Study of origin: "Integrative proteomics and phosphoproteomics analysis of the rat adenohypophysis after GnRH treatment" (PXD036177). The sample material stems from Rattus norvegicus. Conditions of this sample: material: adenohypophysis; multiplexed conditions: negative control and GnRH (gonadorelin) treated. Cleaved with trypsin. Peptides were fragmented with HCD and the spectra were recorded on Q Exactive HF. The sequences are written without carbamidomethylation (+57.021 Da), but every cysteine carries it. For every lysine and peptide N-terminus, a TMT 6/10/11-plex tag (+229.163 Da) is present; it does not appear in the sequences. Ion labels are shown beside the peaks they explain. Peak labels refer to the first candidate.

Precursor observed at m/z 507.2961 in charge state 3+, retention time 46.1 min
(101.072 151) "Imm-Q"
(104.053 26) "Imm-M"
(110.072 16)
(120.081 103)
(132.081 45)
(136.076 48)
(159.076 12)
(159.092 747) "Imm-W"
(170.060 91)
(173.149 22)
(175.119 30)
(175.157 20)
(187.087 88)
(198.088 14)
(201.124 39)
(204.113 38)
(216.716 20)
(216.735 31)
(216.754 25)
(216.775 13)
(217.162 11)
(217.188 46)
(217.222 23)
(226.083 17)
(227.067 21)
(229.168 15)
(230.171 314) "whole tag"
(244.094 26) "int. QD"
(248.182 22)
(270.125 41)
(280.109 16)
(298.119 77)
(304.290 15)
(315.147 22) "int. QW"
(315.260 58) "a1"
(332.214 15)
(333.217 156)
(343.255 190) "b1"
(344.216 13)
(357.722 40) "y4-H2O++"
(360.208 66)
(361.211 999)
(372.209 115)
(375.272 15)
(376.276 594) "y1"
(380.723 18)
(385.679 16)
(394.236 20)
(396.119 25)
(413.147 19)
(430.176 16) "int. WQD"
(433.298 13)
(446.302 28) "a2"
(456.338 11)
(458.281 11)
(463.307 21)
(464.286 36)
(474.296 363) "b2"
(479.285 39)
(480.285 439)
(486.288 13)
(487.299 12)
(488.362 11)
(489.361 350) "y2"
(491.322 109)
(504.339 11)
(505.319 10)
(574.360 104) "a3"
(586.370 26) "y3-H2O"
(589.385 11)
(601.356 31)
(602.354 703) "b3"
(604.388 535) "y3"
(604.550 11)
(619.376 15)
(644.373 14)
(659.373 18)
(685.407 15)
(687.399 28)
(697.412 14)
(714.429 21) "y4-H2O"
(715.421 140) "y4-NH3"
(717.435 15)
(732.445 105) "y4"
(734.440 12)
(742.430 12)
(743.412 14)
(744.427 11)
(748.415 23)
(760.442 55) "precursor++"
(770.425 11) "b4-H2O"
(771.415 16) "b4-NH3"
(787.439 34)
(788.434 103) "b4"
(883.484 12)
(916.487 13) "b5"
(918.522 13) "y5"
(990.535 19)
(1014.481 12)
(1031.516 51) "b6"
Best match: IMQWQDIK 99%
Calculated mass: 1518.8634 Da
Precursor mass error: +2.0 ppm
Bonds covered: 7 of 7
Residues the ladder does not order: none